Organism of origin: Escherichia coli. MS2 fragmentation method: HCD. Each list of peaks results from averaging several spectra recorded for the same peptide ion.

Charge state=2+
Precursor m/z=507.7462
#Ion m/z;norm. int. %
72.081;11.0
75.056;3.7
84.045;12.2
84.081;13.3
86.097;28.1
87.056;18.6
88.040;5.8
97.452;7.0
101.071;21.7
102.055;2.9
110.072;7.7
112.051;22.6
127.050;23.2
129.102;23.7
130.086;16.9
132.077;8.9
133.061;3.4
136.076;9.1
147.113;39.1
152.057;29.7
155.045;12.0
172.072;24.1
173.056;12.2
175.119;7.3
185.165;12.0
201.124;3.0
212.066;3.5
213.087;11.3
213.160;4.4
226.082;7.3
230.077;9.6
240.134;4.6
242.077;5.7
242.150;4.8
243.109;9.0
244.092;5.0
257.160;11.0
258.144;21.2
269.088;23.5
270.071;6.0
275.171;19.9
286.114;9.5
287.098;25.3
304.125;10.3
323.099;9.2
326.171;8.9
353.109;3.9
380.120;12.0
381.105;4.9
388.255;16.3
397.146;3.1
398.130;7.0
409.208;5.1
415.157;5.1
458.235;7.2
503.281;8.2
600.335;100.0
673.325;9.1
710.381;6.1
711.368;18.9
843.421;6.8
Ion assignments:
| m/z | ion |
|---|---|
| 600.335 | y5 |
| 147.113 | y1 |
| 86.097 | immonium L/I |
| 287.098 | b3 |
| 172.072 | b2 |
| 129.102 | y1-H2O |
| 269.088 | b3-H2O |
| 101.071 | immonium Q |
| 258.144 | y2-NH3 |
| 275.171 | y2 |
| 711.368 | y6-NH3 |
| 87.056 | immonium N |
| 130.086 | y1-NH3 |
| 388.255 | y3 |
| 84.081 | immonium K-NH3 |
| 84.045 | immonium Q-NH3 |
| 155.045 | b2-NH3 |
| 213.087 | int. PD |
| 257.160 | y2-H2O |
| 230.077 | int. NN(deam) |
| 326.171 | int. PDI |
| 503.281 | y4 |
| 398.130 | b4-NH3 |
| 843.421 | y7 |
| 710.381 | y6-H2O |
| 270.071 | b3-NH3 |
| 88.040 | immonium D |
| 415.157 | b4 |
| 244.092 | int. N(deam)Q |
| 242.150 | int. IQ |
| 397.146 | b4-H2O |
Possible identities:
1. GNN(deam)QPDIQK | 90%
2. GN(deam)NQPDIQK | 10%
Molecular formula: C41H67N13O17 | Calculated mass: 1013.4778 Da | Intensity explained: 66% | Backbone bonds with an ion: 7 of 8 | Organism: Escherichia coli